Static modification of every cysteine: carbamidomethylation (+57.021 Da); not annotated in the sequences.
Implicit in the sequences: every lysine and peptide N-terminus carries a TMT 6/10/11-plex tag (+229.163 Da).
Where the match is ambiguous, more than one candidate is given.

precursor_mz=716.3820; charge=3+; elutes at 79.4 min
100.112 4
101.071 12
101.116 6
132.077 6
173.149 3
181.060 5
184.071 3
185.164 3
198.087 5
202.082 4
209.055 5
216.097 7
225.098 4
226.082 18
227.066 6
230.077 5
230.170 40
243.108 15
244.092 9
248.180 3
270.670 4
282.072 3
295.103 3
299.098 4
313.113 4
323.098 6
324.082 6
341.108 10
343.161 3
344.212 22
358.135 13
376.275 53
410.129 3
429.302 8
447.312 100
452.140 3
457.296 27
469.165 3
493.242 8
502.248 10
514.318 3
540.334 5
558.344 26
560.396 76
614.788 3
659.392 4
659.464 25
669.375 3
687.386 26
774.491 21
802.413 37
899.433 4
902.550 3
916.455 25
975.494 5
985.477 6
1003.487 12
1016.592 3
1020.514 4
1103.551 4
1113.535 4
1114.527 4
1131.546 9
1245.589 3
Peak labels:
* 101.07 = imm(Q)
* 184.07 = int(NS-H2O)
* 198.09 = int(SQ-H2O)
* 202.08 = int(NS)
* 216.10 = int(SQ)
* 230.08 = int(DN)
* 230.17 = tag ion
* 243.11 = int(QN)
* 244.09 = int(QD)
* 343.16 = int(QDV)
* 344.21 = b1
* 358.14 = int(NQD)
* 376.28 = y1
* 429.30 = a2
* 447.31 = y2
* 457.30 = b2
* 540.33 = b3-H2O
* 558.34 = b3
* 560.40 = y3
* 659.39 = a4
* 659.46 = y4
* 669.38 = b4-H2O
* 687.39 = b4
* 774.49 = y5
* 802.41 = b5
* 899.43 = b6-NH3
* 902.55 = y6
* 916.46 = b6
* 975.49 = a7
* 985.48 = b7-H2O
* 1003.49 = b7
* 1016.59 = y7
* 1103.55 = a8
* 1113.54 = b8-H2O
* 1114.53 = b8-NH3
* 1131.55 = b8
* 1245.59 = b9
Possible sequences: {"NLTEDNSQNQDVIAK": "99%"}
Elemental formula: C84[13C]8H153N23[15N]2O33
Calculated mass: 2146.1272 Da
Matched intensity: 82%
From protein: Ataxin-10 (Atxn10, P28658)
Protein positions: 424-438
Observed mass: 2146.124 Da
Order not shown by the fragments: none

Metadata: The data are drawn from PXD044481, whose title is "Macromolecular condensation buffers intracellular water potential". This one is from Mus musculus. Recorded for this sample: material: primary lung fibroblasts; tmt channels: control, hypoosmotic, hyperosmotic, low temperature, high temperature (duplicates) mixed in one run. Proteins were digested with trypsin. Precursors were fragmented using HCD; instrument: Q Exactive.